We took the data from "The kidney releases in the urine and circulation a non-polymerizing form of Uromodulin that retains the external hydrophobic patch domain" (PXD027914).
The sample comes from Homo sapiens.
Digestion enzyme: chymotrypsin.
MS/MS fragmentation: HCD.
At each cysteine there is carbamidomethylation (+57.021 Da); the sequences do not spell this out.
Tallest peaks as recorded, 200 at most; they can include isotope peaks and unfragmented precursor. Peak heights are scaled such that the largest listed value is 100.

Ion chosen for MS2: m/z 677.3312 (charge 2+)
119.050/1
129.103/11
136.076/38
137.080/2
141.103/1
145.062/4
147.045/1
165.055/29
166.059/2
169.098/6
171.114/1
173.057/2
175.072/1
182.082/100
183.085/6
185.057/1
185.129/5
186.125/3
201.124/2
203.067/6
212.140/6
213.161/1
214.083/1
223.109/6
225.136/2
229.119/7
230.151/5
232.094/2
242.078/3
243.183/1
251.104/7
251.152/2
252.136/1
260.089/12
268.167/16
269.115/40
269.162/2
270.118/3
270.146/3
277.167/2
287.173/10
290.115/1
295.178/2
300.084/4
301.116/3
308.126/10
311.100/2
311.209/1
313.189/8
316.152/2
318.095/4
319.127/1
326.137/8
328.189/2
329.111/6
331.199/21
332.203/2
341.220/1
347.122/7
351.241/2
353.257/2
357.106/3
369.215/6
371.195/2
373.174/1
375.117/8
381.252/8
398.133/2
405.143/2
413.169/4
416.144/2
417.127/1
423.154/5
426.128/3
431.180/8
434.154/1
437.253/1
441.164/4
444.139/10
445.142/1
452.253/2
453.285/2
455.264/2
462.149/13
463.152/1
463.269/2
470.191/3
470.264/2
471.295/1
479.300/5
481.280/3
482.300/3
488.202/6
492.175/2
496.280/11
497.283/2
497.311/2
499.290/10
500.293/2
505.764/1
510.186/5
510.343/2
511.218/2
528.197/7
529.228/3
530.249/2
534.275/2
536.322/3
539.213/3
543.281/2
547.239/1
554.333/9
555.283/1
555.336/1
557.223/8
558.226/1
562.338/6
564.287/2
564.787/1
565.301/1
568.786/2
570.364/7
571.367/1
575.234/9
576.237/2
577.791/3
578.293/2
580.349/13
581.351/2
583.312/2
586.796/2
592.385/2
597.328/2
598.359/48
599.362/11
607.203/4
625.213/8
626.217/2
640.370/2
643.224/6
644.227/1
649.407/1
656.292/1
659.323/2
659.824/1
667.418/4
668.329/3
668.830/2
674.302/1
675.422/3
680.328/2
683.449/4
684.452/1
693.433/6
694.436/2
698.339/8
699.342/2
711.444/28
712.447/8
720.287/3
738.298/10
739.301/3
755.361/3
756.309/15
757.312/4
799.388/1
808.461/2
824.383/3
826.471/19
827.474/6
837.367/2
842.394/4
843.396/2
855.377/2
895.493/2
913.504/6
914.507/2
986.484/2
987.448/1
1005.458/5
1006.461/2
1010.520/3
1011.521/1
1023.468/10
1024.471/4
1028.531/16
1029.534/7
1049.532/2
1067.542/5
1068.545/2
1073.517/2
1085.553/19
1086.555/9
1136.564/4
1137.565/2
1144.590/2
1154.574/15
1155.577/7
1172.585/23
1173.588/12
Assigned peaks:
136.076  Imm-Y
137.080  Imm-Y isotope
141.103  int(PA-CO)
145.062  int(GS)
169.098  int(PA)
171.114  int(AV)
173.057  int(DG)
175.072  int(DS-CO)
182.082  y1+
183.085  y1+ isotope
185.057  int(DS-H2O)
201.124  int(LD-CO)
203.067  int(DS)
212.140  b2-H2O+
213.161  int(VL)
229.119  int(LD)
230.151  b2+
242.078  int(SDG-H2O)
251.104  y2-H2O+
252.136  int(TPA-H2O)
260.089  int(SDG)
268.167  int(PAV)
269.115  y2+
270.118  y2+ isotope
270.146  int(TPA)
300.084  int(DSD-H2O)
308.126  y3-H2O+
313.189  b3-H2O+
316.152  int(LDS)
318.095  int(DSD)
326.137  y3+
328.189  int(VLD)
331.199  b3+
332.203  b3+ isotope
347.122  int(SDGS)
369.215  int(TPAV)
371.195  int(TTPA)
375.117  int(DSDG)
381.252  int(PAVL)
423.154  y4-H2O+
431.180  int(LDSD)
441.164  y4+
471.295  a5+
481.280  b5-H2O+
496.280  int(PAVLD)
497.283  int(PAVLD) isotope
499.290  b5+
500.293  b5+ isotope
505.764  b10-H2O++
510.186  y5-H2O+
528.197  y5+
534.275  b11-H2O++
543.281  b11++
570.364  a6+
571.367  a6+ isotope
577.791  b12-H2O++
578.293  b12-H2O++ isotope
580.349  b6-H2O+
581.351  b6-H2O+ isotope
583.312  int(PAVLDS)
586.796  b12++
598.359  b6+
599.362  b6+ isotope
625.213  y6-H2O+
626.217  y6-H2O+ isotope
643.224  y6+
644.227  y6+ isotope
668.329  parent-H2O++
668.830  parent-H2O++ isotope
683.449  a7+
684.452  a7+ isotope
693.433  b7-H2O+
694.436  b7-H2O+ isotope
711.444  b7+
712.447  b7+ isotope
738.298  y7-H2O+
739.301  y7-H2O+ isotope
756.309  y7+
757.312  y7+ isotope
808.461  b8-H2O+
826.471  b8+
827.474  b8+ isotope
837.367  y8-H2O+
855.377  y8+
895.493  b9-H2O+
913.504  b9+
914.507  b9+ isotope
1005.458  y10-H2O+
1006.461  y10-H2O+ isotope
1010.520  b10-H2O+
1011.521  b10-H2O+ isotope
1023.468  y10+
1024.471  y10+ isotope
1028.531  b10+
1029.534  b10+ isotope
1067.542  b11-H2O+
1068.545  b11-H2O+ isotope
1085.553  b11+
1086.555  b11+ isotope
1144.590  a12+
1154.574  b12-H2O+
1155.577  b12-H2O+ isotope
1172.585  b12+
1173.588  b12+ isotope
Proposed peptides:
* KTTPAVLDSDGSY: 99%
Modified residues: none; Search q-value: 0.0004; Observed mass: 1352.648 Da; Order not fixed by the main ion series: K1-T2, P4-A5